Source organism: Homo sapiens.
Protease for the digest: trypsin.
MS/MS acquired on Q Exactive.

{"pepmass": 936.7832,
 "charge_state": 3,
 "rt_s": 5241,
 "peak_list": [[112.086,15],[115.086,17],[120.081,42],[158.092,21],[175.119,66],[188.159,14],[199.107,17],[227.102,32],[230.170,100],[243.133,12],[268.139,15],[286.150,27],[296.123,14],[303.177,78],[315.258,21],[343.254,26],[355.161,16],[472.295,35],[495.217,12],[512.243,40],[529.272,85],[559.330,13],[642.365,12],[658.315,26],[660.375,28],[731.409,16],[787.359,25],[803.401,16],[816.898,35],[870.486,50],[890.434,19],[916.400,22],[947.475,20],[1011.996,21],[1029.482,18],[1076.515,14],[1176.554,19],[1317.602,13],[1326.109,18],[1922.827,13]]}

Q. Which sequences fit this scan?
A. (tmt)-LESTARPSESSEEFLEEEPEQR (confidence 0.99)

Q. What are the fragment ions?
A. 112.086 R-NH3 immonium, 120.081 F immonium, 158.092 y1-NH3, 175.119 y1, 199.107 internal EP-CO, 227.102 internal EP, 230.170 intact tag, 243.133 internal LE, 286.150 y2-NH3, 303.177 y2, 315.258 a1, 343.254 b1, 355.161 internal PEQ, 472.295 b2, 512.243 y4-NH3, 529.272 y4, 559.330 b3, 642.365 b4-H2O, 658.315 y5, 660.375 b4, 731.409 b5, 787.359 y6, 816.898 b13^2, 870.486 b6-NH3, 890.434 b14^2, 916.400 y7, 1029.482 y8, 1176.554 y9, 1317.602 b21^2